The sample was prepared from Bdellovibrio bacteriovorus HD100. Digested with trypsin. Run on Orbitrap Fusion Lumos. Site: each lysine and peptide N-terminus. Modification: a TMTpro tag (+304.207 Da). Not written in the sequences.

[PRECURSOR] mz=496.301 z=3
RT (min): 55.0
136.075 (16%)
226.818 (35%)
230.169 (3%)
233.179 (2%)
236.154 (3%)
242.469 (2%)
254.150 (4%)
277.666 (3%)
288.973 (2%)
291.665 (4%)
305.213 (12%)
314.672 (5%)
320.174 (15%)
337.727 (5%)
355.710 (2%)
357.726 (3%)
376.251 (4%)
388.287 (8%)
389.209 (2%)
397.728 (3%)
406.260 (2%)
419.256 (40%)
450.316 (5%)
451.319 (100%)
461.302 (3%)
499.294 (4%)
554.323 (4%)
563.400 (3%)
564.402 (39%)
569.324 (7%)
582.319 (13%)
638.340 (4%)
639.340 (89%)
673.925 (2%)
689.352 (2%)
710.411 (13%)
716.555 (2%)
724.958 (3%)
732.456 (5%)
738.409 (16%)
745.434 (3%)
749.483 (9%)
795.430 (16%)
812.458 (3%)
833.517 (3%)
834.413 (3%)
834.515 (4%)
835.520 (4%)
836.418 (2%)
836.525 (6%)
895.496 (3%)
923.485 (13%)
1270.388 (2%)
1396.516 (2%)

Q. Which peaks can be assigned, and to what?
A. 136.075 [imm Y], 305.213 [whole tag], 419.256 [b1], 451.319 [y1], 554.323 [a2], 564.402 [y2], 582.319 [b2], 639.340 [b3], 710.411 [a4], 732.456 [y4-NH3], 738.409 [b4], 749.483 [y4], 795.430 [b5], 895.496 [a6], 923.485 [b6]

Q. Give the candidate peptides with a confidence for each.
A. NYGVGQIK
Reliability: confident
Runners-up: none in contention

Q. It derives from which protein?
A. Uracil phosphoribosyltransferase (upp, Q6MMU2), residues 150 to 157.